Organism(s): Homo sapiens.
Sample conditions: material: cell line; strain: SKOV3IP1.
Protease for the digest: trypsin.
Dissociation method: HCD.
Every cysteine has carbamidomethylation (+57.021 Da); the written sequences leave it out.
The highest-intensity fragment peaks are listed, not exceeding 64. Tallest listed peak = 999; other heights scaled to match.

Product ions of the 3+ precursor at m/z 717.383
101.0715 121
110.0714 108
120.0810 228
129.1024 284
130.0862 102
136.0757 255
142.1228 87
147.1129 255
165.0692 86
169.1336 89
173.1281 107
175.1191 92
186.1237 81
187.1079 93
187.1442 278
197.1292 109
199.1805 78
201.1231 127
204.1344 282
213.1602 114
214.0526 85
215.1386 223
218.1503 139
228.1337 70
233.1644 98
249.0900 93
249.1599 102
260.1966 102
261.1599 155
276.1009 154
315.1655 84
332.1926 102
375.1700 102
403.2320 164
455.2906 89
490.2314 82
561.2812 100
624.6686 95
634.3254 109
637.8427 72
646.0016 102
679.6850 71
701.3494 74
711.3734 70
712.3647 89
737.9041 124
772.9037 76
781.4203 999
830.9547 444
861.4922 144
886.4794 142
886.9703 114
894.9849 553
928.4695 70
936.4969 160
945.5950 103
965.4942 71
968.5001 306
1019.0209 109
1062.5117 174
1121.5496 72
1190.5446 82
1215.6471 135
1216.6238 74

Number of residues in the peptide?
19 residues in total.

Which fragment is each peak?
{"y14++": 781.42, "y16++": 894.98, "y15++": 830.95, "y17++": 968.50, "y1-H2O+": 129.10, "y2+": 204.13, "a2+": 187.14, "y1+": 147.11, "immonium F": 120.08, "b2+": 215.14, "y4+": 403.23, "y17-CH4SO++": 936.50, "int M[Oxidation]Q": 276.10, "int SL": 201.12, "y13++": 737.90, "immonium Q": 101.07, "y18++": 1019.02, "b2-H2O+": 197.13, "int SL-CO": 173.13, "y17+++": 646.00, "int M[Oxidation]QV": 375.17, "y3+": 332.19, "y1-NH3+": 130.09, "int TM[Oxidation]": 249.09, "y2-NH3+": 187.11, "y3-NH3+": 315.17, "b4+": 490.23, "y2-H2O+": 186.12, "y14-NH3++": 772.90, "y11++": 637.84, "b17-NH3++": 965.49, "y18+++": 679.69, "int QV": 228.13, "prec-H2O+++": 711.37}

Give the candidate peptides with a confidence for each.
LTM[Oxidation]QVSSLQREPFTIAQGK [very high]